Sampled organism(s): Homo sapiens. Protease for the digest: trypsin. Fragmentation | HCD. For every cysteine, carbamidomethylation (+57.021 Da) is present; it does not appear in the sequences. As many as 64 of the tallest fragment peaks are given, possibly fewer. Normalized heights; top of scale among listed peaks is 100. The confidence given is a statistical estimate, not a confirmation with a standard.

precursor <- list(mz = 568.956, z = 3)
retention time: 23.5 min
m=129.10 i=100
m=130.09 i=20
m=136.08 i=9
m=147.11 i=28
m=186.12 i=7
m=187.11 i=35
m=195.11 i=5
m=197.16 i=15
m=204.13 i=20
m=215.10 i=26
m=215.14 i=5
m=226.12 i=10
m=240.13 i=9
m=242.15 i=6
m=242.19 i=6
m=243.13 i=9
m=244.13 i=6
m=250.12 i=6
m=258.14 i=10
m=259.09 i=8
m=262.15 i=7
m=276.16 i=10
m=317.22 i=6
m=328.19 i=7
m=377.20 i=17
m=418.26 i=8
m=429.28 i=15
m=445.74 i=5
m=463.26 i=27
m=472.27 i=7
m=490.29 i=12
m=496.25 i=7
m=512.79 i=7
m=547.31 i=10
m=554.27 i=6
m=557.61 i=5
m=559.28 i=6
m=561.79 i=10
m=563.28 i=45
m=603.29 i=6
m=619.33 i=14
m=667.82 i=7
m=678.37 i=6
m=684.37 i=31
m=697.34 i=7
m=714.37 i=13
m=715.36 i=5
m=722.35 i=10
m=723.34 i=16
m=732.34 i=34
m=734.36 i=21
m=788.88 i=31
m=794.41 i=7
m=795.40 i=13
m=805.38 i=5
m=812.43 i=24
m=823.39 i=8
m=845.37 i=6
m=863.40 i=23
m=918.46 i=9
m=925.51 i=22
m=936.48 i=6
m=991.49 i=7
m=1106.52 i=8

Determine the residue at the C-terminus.
K = lysine.

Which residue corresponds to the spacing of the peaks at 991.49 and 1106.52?
Observed 115.03, residue mass 115.03, matched to aspartate (D).

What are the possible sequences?
KIEQ[Deamidated]VDKEDEITEK
Estimated confidence: high, 99%

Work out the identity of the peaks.
129.10 -> y1-H2O | 563.28 -> p-NH3^3+ | 732.34 -> y12^2+ | 788.88 -> y13^2+ | 147.11 -> y1 | 863.40 -> y7 | 734.36 -> y6 | 130.09 -> y1-NH3 | 377.20 -> y3 | 723.34 -> y12-H2O^2+ | 619.33 -> y5 | 714.37 -> b6 | 490.29 -> y4 | 258.14 -> y2-H2O | 276.16 -> y2 | 1106.52 -> y9 | 697.34 -> b6-NH3 | 667.82 -> y11^2+ | 496.25 -> y8^2+ | 472.27 -> y4-H2O | 991.49 -> y8 | 603.29 -> y10^2+ | 242.19 -> b2 | 715.36 -> b12^2+